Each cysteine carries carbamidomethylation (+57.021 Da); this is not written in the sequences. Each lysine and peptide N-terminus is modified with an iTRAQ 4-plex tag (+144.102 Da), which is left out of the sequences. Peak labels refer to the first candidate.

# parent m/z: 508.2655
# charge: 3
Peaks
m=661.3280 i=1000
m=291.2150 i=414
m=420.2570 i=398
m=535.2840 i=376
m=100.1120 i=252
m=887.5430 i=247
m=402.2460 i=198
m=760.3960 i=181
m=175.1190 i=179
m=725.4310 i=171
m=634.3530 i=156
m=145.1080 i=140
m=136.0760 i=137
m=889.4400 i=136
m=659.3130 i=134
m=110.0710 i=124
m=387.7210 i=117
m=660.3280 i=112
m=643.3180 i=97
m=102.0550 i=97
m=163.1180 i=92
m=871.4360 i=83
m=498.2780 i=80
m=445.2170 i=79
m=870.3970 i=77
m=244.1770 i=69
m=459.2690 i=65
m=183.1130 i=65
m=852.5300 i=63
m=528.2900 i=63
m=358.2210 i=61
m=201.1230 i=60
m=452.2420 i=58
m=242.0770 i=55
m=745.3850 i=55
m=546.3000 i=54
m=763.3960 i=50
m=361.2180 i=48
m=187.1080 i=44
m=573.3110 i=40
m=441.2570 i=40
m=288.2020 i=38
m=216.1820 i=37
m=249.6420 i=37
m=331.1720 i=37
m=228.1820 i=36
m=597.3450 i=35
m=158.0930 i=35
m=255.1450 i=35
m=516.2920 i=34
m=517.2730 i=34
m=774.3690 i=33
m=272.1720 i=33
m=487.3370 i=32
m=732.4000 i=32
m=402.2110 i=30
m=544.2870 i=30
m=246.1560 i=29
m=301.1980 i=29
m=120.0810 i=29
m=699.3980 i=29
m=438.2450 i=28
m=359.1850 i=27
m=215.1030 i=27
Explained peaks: [(291.2150, "y1 +K"), (420.2570, "y2 +E"), (535.2840, "y3 +N(deam)"), (634.3530, "y4 +V"), (763.3960, "y5 +E"), (244.1770, "b1 +V"), (301.1980, "b2 +G"), (358.2210, "b3 +G"), (459.2690, "b4 +T"), (546.3000, "b5 +S"), (661.3280, "b6 +D"), (760.3960, "b7 +V"), (889.4400, "b8 +E"), (402.2460, "y2-H2O"), (517.2730, "y3-H2O"), (745.3850, "y5-H2O"), (441.2570, "b4-H2O"), (528.2900, "b5-H2O"), (643.3180, "b6-H2O"), (871.4360, "b8-H2O"), (216.1820, "a1"), (732.4000, "a7"), (187.1080, "int(DV-CO)"), (215.1030, "int(DV)"), (102.0550, "E immonium"), (145.1080, "whole tag")]
Plausible peptides: {"VGGTSDVEVN(deam)EK": "99%"}
Modified residues: deamidation on N10 | Formula: C58[13C]6H107N15[15N]2O25 | Calculated monoisotopic mass: 1521.7766 Da | Error: -1.3 ppm | From protein: 60 kDa heat shock protein, mitochondrial (Hspd1, P63038) | Position in protein: 406-417 | Organism: Mus musculus | Measured neutral mass: 1521.775 Da | Order not shown by the fragments: none

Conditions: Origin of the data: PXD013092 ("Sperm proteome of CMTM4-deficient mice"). Species sampled: Mus musculus. Conditions of this sample: material: sperm; itraq mix: Cmtm4 knockout and wild type. Digestion enzyme: trypsin. Tandem mass spectra were obtained on Q Exactive.